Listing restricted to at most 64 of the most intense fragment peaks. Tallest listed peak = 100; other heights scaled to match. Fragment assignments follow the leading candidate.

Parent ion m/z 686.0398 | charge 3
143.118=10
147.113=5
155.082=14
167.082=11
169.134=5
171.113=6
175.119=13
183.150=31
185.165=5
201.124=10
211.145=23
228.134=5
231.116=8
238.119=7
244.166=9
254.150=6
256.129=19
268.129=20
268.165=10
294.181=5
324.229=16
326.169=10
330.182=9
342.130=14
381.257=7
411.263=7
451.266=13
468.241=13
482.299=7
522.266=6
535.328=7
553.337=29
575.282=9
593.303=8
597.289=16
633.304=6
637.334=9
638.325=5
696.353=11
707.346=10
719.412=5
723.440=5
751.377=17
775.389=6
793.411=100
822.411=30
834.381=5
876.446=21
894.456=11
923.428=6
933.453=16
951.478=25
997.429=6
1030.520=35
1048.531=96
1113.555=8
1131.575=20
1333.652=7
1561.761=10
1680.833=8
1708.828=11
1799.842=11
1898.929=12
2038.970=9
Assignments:
* 793.411 = y7+
* 1048.531 = y10+
* 1030.520 = y10-H2O+
* 183.150 = internal-LP-CO
* 553.337 = internal-PILSAA
* 951.478 = y9+
* 211.145 = internal-LP
* 876.446 = y8-H2O+
* 1131.575 = y11-H2O+
* 256.129 = internal-APS
* 597.289 = y5+
* 324.229 = internal-LPI
* 155.082 = internal-PG
* 468.241 = y4+
* 696.353 = y6+
* 894.456 = y8+
* 143.118 = a2+
* 201.124 = internal-LS
* 326.169 = internal-PVE
* 268.165 = b3+
* 1333.652 = y13+
* 482.299 = internal-PILSA
* 411.263 = internal-PILS
* 238.119 = internal-APS-H2O
* 171.113 = b2+
* 147.113 = y1+
* 723.440 = b8+
* 294.181 = y2+
Ranking: {"GLPILSAAPSTPGTPVESSFK": "99%"}
PTMs: none; Monoisotopic mass: 2055.0888 Da; Cleavages seen: 12 of 20; Protein: Biotin carboxylase (SMACR_09567, A0A8S8ZG96); Residues: 1140-1160; Peptide ends: one end was not made by the enzyme

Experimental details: The sample was prepared from Sordaria macrospora. Conditions of this sample: material: mycelium; medium: Sordaria Westergaard's medium with 50 nM biotin and 40 mg/L arginine; time: 4 days growth; treatment: biotin boost 10 µM, 30 min; extract: biotin affinity purification (Strep-Tactin). Proteins were cut into peptides with trypsin. Source instrument: Q Exactive HF. Fragment peaks have been charge-reduced to 1+ wherever their charge could be determined.